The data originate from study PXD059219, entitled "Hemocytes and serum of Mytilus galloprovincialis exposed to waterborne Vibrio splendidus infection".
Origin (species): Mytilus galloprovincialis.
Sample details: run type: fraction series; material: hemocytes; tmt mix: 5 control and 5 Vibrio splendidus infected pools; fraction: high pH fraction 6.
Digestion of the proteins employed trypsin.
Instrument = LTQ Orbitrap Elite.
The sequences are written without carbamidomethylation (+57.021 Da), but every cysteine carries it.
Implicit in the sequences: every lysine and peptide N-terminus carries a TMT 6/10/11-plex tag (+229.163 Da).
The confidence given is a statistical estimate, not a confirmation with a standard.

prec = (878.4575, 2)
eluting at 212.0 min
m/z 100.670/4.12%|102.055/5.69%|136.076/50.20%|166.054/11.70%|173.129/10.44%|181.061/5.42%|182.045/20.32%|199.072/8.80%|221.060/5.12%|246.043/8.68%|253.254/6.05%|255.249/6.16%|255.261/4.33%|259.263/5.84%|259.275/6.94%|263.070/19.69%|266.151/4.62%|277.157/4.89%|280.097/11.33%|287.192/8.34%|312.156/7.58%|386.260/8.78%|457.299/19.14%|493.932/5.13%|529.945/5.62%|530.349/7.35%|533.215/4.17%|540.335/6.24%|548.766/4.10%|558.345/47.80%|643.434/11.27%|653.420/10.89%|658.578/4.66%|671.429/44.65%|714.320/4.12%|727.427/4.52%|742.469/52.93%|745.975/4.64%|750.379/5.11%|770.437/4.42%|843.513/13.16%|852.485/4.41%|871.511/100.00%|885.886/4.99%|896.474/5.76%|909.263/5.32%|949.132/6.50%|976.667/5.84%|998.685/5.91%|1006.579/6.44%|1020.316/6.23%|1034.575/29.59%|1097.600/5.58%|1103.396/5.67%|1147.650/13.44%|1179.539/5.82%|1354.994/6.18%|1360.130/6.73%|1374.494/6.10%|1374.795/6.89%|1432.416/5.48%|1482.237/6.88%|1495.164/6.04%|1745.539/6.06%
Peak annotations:
y1	166.054
y2	280.097
b1	287.192
b2	386.260
b3	457.299
b4	558.345
b5	671.429
b6	742.469
b7	871.511
b8	1034.575
b9	1147.650
y2-17	263.070
b4-18	540.335
b5-18	653.420
a4	530.349
a5	643.434
a7	843.513
a8	1006.579
int(YL)	277.157
imm E	102.055
imm Y	136.076
Best hit: GVATIAEYLESLNM[+15.9949]
Probability: 99%
Mass error: +2.3 ppm | Species: Mytilus galloprovincialis | Neutral mass: 1754.900 Da